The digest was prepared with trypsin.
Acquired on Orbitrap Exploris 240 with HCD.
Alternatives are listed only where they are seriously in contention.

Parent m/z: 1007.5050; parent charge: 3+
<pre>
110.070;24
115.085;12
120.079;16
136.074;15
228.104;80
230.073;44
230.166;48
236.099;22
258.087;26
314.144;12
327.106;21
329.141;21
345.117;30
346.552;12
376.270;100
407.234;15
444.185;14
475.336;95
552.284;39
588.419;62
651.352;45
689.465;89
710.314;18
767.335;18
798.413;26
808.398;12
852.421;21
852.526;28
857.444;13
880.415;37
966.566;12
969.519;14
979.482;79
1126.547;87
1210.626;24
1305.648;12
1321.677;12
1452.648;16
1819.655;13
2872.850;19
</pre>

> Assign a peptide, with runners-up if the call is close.
#1 DNVPFHGLVFPC(cam)SVLGAEDNYTLVK(tmt) - 99%

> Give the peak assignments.
376.270 y1, 475.336 y2, 689.465 y4, 1126.547 b10, 979.482 b9, 588.419 y3, 230.166 intact tag, 651.352 int PFHGLV, 230.073 b2, 552.284 int PFHGL, 880.415 b8, 345.117 int PC(cam)S, 852.526 y5, 258.087 int PC(cam), 110.070 imm(H), 1210.626 y8, 852.421 a8, 329.141 b3, 327.106 int PC(cam)S-H2O, 767.335 b7, 710.314 b6, 1452.648 b13-H2O, 120.079 imm(F), 407.234 int HGLV, 136.074 imm(Y), 444.185 int PC(cam)SV, 966.566 y6

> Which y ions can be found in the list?
y1, y2, y3, y4, y5, y6 and y8.

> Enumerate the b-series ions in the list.
b2, b3, b6, b7, b8, b9 and b10.

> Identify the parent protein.
Methionine--tRNA ligase, cytoplasmic (Mars1, Q68FL6), residues 557 to 581.